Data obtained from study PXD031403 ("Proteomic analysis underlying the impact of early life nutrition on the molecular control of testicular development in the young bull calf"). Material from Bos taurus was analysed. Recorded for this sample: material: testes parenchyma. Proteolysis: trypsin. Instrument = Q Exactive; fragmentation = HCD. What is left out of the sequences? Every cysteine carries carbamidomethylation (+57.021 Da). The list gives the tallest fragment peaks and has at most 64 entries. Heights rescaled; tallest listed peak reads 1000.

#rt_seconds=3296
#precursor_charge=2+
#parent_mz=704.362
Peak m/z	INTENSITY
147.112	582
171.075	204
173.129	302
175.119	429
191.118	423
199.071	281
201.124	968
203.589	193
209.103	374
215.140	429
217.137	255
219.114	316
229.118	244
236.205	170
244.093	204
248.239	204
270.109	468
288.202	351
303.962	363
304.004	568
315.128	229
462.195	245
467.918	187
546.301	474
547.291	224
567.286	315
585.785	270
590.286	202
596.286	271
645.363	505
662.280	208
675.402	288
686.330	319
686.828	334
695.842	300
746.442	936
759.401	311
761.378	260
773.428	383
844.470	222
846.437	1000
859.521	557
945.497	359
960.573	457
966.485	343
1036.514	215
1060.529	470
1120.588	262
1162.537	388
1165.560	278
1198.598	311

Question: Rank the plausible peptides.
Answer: DTACTIAATASVVK - 0.99

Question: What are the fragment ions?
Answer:
147.11: y1
199.07: b2-H2O
270.11: b3-H2O
662.28: b6
675.40: y7
695.84: p-NH3²⁺
746.44: y8
859.52: y9
960.57: y10
1162.54: b12
Probably mixed in: FAQDVSQDDLIR/2 at m/z 703.85, with y1 175.12, b2 219.11, y2 288.20, b4 462.20, y6 759.40, y8 945.50, y9 1060.53